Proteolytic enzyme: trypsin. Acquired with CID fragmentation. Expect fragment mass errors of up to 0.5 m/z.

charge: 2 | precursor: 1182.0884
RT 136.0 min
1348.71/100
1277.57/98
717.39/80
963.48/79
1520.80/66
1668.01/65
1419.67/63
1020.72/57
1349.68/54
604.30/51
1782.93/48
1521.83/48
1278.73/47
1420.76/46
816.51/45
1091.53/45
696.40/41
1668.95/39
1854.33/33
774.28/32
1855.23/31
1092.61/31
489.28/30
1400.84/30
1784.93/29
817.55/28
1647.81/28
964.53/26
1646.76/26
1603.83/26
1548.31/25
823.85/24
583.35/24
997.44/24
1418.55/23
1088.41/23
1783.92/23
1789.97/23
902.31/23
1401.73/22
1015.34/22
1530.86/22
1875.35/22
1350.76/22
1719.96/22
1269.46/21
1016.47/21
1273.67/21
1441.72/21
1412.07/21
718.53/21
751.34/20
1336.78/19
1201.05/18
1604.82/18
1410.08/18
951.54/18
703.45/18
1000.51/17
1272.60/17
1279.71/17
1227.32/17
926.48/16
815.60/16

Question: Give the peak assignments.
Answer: 1348.71 (y12) | 1277.57 (y11) | 717.39 (y6) | 963.48 (y8) | 1520.80 (y14) | 1668.01 (y15) | 1419.67 (y13) | 1020.72 (y18++) | 1349.68 (y12 isotope) | 604.30 (y5) | 1782.93 (y16) | 1521.83 (y14 isotope) | 1278.73 (y11 isotope) | 1420.76 (y13 isotope) | 816.51 (y7) | 1091.53 (y9) | 696.40 (b6) | 1668.95 (y15 isotope) | 1092.61 (y9 isotope) | 489.28 (y4) | 1400.84 (b13) | 817.55 (y7 isotope) | 1647.81 (b15 isotope) | 964.53 (y8 isotope) | 1646.76 (b15) | 997.44 (b9-H2O) | 1783.92 (y16 isotope) | 1401.73 (b13 isotope) | 1015.34 (b9) | 1530.86 (b14-NH3) | 718.53 (y6 isotope) | 1272.60 (b12) | 926.48 (b8-H2O)

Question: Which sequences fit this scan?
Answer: LPLWADM(+15.99)TAADAQFVLDEVNK [0.99]

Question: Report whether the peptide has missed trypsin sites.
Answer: None were missed.